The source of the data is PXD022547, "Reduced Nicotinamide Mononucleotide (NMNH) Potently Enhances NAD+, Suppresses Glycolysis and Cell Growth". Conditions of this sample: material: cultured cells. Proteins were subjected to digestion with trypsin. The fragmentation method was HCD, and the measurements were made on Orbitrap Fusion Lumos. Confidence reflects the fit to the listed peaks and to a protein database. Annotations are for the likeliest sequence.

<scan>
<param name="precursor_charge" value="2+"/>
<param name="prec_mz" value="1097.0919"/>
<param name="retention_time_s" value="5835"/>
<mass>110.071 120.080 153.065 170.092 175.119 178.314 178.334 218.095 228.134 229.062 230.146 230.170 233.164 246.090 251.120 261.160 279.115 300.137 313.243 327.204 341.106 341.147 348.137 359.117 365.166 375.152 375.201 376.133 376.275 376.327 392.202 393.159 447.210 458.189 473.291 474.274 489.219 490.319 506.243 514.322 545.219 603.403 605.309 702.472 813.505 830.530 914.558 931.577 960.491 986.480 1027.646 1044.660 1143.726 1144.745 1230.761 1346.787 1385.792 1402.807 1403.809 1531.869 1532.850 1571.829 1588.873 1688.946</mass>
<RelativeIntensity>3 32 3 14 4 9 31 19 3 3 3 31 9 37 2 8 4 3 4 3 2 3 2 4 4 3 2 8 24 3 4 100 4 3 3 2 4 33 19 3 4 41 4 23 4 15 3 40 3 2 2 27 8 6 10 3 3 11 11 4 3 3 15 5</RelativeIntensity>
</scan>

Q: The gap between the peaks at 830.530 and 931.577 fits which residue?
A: With a residue mass of 101.048, threonine (T) matches the gap of 101.047.

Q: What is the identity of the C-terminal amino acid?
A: Lysine, K.

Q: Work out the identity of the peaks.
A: 376.275 = y1 +K[TMT6plex]; 490.319 = y2 +N; 603.403 = y3 +L; 702.472 = y4 +V; 830.530 = y5 +Q; 931.577 = y6 +T; 1044.660 = y7 +I; 1143.726 = y8 +V; 1230.761 = y9 +S; 1402.807 = y11 +GD; 1588.873 = y13 +GE; 246.090 = b2 +NM; 393.159 = b3 +F; 506.243 = b4 +L; 605.309 = b5 +V; 473.291 = y2-NH3; 813.505 = y5-NH3; 914.558 = y6-NH3; 1385.792 = y11-NH3; 229.062 = b2-NH3; 375.152 = b3-H2O; 376.133 = b3-NH3; 489.219 = b4-NH3; 218.095 = a2; 365.166 = a3; 228.134 = internal QV; 233.164 = internal FL-CO; 251.120 = internal MF-CO; 261.160 = internal FL; 279.115 = internal MF; 327.204 = internal VLN; 359.117 = internal GEGD; 392.202 = internal MFL; 120.080 = F immonium; 230.170 = tag ion; 1403.809 = y11 iso1

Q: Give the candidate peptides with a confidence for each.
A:
1. NMFLVGEGDSVITQVLNK[TMT6plex]	0.99

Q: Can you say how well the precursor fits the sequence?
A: With a calculated m/z of 1097.0930, the error comes to -1.0 ppm.

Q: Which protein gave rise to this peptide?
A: PC4 and SFRS1-interacting protein (PSIP1, O75475), residues 425 to 442.

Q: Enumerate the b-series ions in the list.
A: b2, b3, b4 and b5.